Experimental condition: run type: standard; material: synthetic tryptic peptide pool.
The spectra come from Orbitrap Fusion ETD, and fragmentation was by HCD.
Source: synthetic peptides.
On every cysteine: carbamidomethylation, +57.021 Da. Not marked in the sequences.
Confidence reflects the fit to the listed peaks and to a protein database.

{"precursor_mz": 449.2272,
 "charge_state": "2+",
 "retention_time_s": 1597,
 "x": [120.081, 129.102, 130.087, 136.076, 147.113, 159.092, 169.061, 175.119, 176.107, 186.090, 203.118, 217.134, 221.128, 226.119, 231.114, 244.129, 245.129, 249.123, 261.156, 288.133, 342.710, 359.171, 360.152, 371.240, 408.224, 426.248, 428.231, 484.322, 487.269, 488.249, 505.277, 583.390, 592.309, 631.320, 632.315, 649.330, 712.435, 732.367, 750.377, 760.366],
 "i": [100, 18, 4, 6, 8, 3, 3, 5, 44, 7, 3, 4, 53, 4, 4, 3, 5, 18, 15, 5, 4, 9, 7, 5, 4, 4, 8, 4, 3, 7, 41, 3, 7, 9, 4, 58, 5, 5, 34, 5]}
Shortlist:
- FTGSPFNK (prob. 99%)
PTMs: none | Elemental formula: C42H60N10O12 | Calculated monoisotopic mass: 896.4392 Da | Mass error: +0.7 ppm | Matched intensity: 77% | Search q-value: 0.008 | Residues whose order the peaks leave open: none
Assignments:
120.08  imm(F)
129.10  y1-H2O
130.09  y1-NH3
147.11  y1
217.13  int PF-CO
221.13  a2
231.11  b2-H2O
244.13  y2-NH3
245.13  int PF
249.12  b2
261.16  y2
288.13  b3-H2O
359.17  int PFN
408.22  y3
487.27  y4-H2O
488.25  y4-NH3
505.28  y4
592.31  y5
631.32  y6-H2O
649.33  y6
732.37  y7-H2O
750.38  y7